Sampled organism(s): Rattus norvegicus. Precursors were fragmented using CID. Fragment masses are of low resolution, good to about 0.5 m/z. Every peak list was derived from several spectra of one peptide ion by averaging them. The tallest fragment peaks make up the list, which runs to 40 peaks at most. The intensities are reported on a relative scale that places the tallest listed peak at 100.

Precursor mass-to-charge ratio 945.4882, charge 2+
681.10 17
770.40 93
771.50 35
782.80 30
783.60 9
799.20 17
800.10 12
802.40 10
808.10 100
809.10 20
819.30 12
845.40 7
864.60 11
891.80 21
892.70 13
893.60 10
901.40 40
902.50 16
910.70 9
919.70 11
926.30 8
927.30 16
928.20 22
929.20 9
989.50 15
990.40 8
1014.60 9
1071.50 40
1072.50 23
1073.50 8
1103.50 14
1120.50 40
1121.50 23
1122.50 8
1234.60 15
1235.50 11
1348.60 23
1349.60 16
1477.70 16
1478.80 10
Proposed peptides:
  FKHENYGLMPLNGTLR (confidence 0.99)
Calculated mass: 1888.9618 Da
Explained intensity: 67%
Assignments: y14++ = 808.10 | y7 = 770.40 | b9 = 1120.50 | y10 = 1071.50 | y8 = 901.40 | y7 M+1 = 771.50 | b9 M+1 = 1121.50 | y12 = 1348.60 | y10 M+1 = 1072.50 | y12 M+1 = 1349.60 | y8 M+1 = 902.50 | y13 = 1477.70 | y11 = 1234.60 | b8 = 989.50 | b9-NH3 = 1103.50 | b6 = 819.30 | y11 M+1 = 1235.50 | y13 M+1 = 1478.80 | y9 = 1014.60 | b8 M+1 = 990.40